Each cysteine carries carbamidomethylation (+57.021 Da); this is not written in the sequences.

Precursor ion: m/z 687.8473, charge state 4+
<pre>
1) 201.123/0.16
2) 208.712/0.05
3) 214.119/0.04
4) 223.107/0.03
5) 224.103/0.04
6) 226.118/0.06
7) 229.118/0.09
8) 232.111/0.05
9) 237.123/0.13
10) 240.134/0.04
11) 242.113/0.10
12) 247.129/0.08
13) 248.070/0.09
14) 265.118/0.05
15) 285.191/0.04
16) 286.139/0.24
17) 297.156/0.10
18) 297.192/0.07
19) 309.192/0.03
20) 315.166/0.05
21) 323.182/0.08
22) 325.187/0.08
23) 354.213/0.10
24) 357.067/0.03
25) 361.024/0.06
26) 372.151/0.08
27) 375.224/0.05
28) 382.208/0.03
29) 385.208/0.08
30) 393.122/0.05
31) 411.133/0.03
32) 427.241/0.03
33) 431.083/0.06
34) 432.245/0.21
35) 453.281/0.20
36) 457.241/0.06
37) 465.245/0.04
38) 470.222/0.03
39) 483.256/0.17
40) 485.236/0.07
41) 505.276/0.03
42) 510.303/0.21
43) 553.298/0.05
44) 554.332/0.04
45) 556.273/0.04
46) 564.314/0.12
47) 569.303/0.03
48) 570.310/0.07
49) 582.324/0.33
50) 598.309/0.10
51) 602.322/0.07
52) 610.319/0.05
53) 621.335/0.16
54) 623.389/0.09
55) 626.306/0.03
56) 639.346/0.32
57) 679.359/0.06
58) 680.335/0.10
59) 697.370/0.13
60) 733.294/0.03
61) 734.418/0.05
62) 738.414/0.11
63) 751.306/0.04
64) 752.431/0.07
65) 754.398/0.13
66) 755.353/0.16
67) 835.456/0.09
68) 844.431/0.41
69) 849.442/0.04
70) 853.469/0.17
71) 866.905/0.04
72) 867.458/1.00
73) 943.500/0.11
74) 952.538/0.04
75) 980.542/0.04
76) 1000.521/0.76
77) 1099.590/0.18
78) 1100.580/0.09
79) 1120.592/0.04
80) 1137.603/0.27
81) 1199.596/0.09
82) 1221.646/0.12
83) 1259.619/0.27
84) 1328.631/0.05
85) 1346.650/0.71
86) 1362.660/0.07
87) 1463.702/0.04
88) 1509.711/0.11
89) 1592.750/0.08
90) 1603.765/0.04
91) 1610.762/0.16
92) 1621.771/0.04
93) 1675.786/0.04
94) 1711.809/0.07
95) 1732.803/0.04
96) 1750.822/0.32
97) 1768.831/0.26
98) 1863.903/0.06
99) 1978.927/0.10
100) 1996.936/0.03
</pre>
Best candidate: [Acetyl]-SKGPAVGIDLGTTYSCVGVFQHGKVE (99%)
Mods: acetylation on the N-terminus; Theoretical neutral mass: 2747.3589 Da; Share of listed intensity explained: 69%; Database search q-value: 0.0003; Protein: Heat shock cognate 71 kDa protein (HSPA8, P11142); Taxon: Homo sapiens; Neutral mass: 2747.360 Da
Annotation: 226.118 [internal GPA], 229.118 [y2-H2O+], 237.123 [internal TY-CO], 240.134 [b2-H2O+], 247.129 [y2+], 248.070 [internal SC], 265.118 [internal TY], 285.191 [internal GKV], 286.139 [internal GID], 297.156 [b3-H2O+], 315.166 [b3+], 323.182 [internal HGK], 325.187 [internal GPAV], 354.213 [internal KGPA], 375.224 [y3+], 385.208 [internal VGID], 393.122 [internal YSC-H2O], 411.133 [internal YSC], 432.245 [y4+], 465.245 [b5-H2O+], 483.256 [b5+], 553.298 [internal PAVGID], 554.332 [a6+], 564.314 [b6-H2O+], 569.303 [y5+], 582.324 [b6+], 621.335 [b7-H2O+], 639.346 [b7+], 680.335 [y6-NH3+], 734.418 [b8-H2O+], 752.431 [b8+], 844.431 [y7+], 849.442 [b9-H2O+], 867.458 [b9+], 943.500 [y8+], 980.542 [b10+], 1000.521 [y9+], 1099.590 [y10+], 1120.592 [b12-H2O+], 1221.646 [b13-H2O+], 1259.619 [y11+], 1328.631 [y12-H2O+], 1346.650 [y12+], 1509.711 [y13+], 1592.750 [y14-H2O+], 1610.762 [y14+], 1711.809 [y15+], 1750.822 [y16-H2O+], 1768.831 [y16+], 1863.903 [y17-H2O+], 1978.927 [y18-H2O+], 1996.936 [y18+]

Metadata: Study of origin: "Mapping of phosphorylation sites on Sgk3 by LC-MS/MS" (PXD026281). The sample derives from Homo sapiens. The study maps phosphorylation sites on recombinant human Sgk3 kinase purified from two expression hosts, insect Sf9 cells and human HEK 293T cells, to check stimulation loop, turn motif and hydrophobic motif phosphorylation. Each purified protein was digested with GluC and analysed by LC-MS/MS. Recorded for this sample: strain: HEK 293T cells (expression host); material: purified recombinant Sgk3 protein; extract: GluC digest. Digestion enzyme: Glu-C. Acquisition instrument: Q Exactive. These are deconvoluted peaks, so an ion of higher charge, the precursor included, can appear at its 1+ m/z.